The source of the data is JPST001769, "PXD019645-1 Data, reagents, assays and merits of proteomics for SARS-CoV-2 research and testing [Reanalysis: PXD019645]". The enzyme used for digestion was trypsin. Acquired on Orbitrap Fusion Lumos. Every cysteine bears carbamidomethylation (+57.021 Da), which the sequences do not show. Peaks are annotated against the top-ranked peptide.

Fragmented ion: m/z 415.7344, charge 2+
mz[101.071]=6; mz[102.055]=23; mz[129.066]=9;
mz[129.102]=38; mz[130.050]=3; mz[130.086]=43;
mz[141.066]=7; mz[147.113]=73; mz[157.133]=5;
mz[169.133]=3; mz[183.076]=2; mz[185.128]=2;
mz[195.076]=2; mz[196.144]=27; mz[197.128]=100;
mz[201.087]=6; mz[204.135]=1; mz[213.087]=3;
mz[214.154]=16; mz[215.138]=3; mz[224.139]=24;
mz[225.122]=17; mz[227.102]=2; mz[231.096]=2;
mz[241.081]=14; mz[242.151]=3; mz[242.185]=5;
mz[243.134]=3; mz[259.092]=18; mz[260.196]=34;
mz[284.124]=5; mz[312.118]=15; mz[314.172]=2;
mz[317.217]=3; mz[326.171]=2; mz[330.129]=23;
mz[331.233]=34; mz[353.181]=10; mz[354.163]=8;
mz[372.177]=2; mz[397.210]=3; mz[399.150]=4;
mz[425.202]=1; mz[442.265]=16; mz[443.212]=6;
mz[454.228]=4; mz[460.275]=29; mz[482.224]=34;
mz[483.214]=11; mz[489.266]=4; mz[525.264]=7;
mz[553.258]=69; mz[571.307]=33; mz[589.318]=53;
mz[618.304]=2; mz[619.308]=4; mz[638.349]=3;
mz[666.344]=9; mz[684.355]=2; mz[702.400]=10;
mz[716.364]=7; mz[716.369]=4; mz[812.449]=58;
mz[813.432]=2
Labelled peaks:
ion	m/z
y1+	147.11
b5-H2O+	553.26
y5+	589.32
y1-NH3+	130.09
y1-H2O+	129.10
y3+	331.23
y2+	260.20
b4-H2O+	482.22
y5-H2O+	571.31
y4+	460.28
b2-H2O+	224.14
immonium E	102.06
int(EEA)	330.13
int(EE)	259.09
b2-NH3+	225.12
y4-H2O+	442.27
a2+	214.15
int(EEA-H2O)	312.12
int(EE-H2O)	241.08
b3-H2O+	353.18
y6+	702.40
b6-H2O+	666.34
b3-NH3+	354.16
int(LEEA)	443.21
int(EA)	201.09
a1+	101.07
int(AL-CO)	157.13
y2-H2O+	242.19
int(LE)	243.13
b2+	242.15
int(LE-CO)	215.14
b6+	684.36
int(LEE)	372.18
int(AL)	185.13
int(EE-CO)	231.10
int(EA-H2O)	183.08
int(EAL)	314.17
Best match: QLEEALK (confident, 99%)
PTMs: none; Precursor error: -0.3 ppm; Backbone bonds with an ion: 6 of 6; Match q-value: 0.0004